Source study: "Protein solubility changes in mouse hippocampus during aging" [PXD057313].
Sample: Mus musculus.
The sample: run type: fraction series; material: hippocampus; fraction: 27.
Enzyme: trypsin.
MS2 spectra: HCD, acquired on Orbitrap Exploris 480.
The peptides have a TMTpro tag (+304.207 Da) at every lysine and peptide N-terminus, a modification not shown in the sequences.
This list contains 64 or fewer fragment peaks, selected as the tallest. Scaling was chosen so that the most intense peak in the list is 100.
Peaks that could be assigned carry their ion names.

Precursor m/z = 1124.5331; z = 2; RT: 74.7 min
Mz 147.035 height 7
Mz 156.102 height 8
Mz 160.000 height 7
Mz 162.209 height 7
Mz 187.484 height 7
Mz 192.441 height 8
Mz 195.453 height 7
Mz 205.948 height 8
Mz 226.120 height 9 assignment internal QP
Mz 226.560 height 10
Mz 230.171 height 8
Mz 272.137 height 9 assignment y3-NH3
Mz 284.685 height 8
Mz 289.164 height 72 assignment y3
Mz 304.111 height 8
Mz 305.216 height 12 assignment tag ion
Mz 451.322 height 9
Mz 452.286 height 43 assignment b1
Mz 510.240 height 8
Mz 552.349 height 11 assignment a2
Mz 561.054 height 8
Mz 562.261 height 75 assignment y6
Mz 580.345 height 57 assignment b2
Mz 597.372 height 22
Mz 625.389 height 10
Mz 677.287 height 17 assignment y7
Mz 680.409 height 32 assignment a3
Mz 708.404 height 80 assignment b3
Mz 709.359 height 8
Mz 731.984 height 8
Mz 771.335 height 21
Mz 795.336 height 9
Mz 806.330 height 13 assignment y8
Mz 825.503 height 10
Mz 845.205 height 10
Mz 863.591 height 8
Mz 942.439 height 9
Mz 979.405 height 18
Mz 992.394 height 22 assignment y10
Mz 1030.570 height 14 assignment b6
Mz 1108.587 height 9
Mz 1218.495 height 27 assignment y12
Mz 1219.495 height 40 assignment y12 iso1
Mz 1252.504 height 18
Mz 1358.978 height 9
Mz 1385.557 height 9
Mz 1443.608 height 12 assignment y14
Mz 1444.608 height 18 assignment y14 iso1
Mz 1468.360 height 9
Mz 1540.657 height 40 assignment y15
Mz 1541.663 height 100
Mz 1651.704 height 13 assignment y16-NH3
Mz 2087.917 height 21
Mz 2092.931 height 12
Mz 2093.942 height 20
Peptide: FQQPPQPEGEEDASDGGR - high
Mods: only the fixed ones | Molecular formula: C88[13C]7H143N25[15N]2O36 | Calculated monoisotopic mass: 2247.0365 Da | Matched intensity: 57% | Bonds covered: 10 of 17 | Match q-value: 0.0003 | From protein: RNA cytosine C(5)-methyltransferase NSUN2 (Nsun2, Q1HFZ0) | Protein positions: 10-27 | Taxon: Mus musculus